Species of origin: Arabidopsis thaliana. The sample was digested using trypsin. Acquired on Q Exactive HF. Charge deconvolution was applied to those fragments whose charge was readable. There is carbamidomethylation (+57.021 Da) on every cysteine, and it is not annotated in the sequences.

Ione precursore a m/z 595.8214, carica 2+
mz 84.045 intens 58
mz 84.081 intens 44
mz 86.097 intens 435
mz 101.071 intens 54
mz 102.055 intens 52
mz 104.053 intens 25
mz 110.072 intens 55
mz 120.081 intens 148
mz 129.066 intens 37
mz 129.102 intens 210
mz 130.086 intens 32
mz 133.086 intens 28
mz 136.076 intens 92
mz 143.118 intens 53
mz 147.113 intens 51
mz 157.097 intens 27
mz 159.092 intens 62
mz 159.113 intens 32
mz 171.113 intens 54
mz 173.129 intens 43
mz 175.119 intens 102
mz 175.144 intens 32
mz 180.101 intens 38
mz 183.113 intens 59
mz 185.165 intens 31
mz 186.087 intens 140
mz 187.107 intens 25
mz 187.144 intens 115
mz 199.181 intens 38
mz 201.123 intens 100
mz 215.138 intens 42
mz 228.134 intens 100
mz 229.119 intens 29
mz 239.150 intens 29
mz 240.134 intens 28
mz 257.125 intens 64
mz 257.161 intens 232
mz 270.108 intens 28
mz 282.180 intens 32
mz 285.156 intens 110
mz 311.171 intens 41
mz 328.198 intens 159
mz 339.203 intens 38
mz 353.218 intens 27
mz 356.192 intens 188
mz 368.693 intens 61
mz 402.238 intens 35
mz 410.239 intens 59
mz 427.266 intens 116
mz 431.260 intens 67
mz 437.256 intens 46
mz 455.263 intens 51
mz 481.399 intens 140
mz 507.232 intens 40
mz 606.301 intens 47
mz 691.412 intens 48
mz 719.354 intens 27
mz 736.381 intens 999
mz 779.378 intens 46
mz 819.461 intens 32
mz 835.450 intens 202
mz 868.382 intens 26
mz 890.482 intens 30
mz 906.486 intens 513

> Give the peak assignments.
| m/z | ion |
|---|---|
| 175.119 | y(1) |
| 736.381 | y(6) |
| 368.693 | y(6)(2+) |
| 835.450 | y(7) |
| 906.486 | y(8) |
| 129.066 | b(2) |
| 186.087 | b(3) |
| 285.156 | b(4) |
| 356.192 | b(5) |
| 455.263 | b(6) |
| 257.161 | y(2)-NH3 |
| 719.354 | y(6)-NH3 |
| 101.071 | a(2) |
| 328.198 | a(5) |
| 427.266 | a(6) |
| 129.102 | internal-GV-CO |
| 143.118 | internal-VA-CO |
| 157.097 | internal-GV |
| 159.113 | internal-SV-CO |
| 171.113 | internal-VA |
| 187.107 | internal-SV |
| 228.134 | internal-AGV |
| 104.053 | imm. M |
| 120.081 | imm. F |

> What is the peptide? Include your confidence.
1. GAGVAVPMFSVR, 99%

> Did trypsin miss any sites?
None present.

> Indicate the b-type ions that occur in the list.
b2, b3, b4, b5 and b6.

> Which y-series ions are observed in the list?
y1, y6, y7 and y8.

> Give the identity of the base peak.
Peak at m/z 736.381, assigned y(6): the last 6 residues (PMFSVR), charge 1+.